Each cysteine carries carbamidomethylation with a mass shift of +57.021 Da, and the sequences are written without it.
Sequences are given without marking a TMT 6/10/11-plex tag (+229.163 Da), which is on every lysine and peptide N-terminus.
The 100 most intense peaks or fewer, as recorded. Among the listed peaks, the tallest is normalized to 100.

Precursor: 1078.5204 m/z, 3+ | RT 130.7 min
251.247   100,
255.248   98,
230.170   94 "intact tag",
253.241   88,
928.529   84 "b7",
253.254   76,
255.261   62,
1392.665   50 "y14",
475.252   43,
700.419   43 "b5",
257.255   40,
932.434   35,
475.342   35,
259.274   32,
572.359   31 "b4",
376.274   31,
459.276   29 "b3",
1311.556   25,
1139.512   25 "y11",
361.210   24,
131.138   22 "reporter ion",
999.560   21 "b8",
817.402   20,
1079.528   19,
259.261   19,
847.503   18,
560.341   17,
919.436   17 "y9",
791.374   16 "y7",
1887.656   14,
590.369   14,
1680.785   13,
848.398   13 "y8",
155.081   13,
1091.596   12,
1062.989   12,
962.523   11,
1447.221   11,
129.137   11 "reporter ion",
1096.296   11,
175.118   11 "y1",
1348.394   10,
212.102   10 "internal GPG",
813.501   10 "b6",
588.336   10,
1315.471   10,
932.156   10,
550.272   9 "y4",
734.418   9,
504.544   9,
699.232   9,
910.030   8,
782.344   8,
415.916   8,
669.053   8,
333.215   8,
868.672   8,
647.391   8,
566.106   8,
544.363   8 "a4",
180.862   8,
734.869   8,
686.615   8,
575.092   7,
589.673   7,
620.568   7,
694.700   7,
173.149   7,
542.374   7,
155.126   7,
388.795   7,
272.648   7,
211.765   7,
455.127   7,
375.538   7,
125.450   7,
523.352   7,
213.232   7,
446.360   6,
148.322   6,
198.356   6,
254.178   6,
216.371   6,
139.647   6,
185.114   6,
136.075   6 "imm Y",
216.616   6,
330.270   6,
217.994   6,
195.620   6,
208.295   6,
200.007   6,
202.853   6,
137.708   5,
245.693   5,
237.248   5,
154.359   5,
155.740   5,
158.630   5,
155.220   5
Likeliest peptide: GATLQIDAPSTQNGEEPGVGYAGPGSNFNR [0.90]
PTMs: only the fixed ones
Formula: C135[13C]4H214N39[15N]O49
Precursor error: -6.0 ppm
Protein: HSac2 domain-containing protein (MGAL_10B085718, A0A8B6HL43)
Position in protein: 29-58
Neutral mass: 3232.539 Da

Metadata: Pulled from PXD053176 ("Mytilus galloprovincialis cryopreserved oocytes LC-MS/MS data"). The sample was obtained from Mytilus galloprovincialis. Proteolysis was carried out with trypsin. Acquisition instrument: LTQ Orbitrap Elite.